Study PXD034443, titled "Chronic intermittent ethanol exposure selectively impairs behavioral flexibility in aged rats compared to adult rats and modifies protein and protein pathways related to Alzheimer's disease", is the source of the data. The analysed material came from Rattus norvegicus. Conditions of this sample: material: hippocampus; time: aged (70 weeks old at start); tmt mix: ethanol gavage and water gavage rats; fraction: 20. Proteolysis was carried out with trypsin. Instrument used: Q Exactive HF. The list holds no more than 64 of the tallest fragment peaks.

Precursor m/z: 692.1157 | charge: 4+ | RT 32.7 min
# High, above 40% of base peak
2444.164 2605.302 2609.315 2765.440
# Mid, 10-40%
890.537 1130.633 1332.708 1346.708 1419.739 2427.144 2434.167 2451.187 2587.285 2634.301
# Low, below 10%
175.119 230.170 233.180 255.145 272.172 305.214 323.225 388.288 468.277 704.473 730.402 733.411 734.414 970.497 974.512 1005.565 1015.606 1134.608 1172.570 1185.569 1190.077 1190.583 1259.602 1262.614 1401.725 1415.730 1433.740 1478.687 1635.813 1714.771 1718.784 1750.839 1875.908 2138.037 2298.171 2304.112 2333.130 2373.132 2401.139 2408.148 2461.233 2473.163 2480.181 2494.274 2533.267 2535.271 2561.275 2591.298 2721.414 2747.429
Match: [TMTpro]-YK[TMTpro]DDTDSPTEDGEK[TMTpro]PR [confident]
PTMs: a TMTpro tag on the N-terminus, a TMTpro tag on K2 and a TMTpro tag on K14
Formula: C100[13C]21H192N24[15N]6O42
Theoretical neutral mass: 2764.4337 Da
Mass error: -0.0 ppm
Intensity explained: 39%
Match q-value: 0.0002
Protein match: E3 ubiquitin-protein ligase MGRN1 (Mgrn1, Q5XIQ4)
Location: 101-116
Neutral mass: 2764.434 Da
Annotated peaks: 175.12 y1, 272.17 y2, 704.47 y3, 890.54 y5, 1005.57 y6, 1134.61 y7, 1332.71 y9, 1419.74 y10, 1635.81 y12, 1750.84 y13, 2298.17 y15, 468.28 b1, 1015.61 b3, 1130.63 b4, 1346.71 b6, 1433.74 b7, 1875.91 b11, 2494.27 b14, 255.15 y2-NH3, 1401.73 y10-H2O, 1415.73 b7-H2O, 2765.44 parent, 305.21 cleaved tag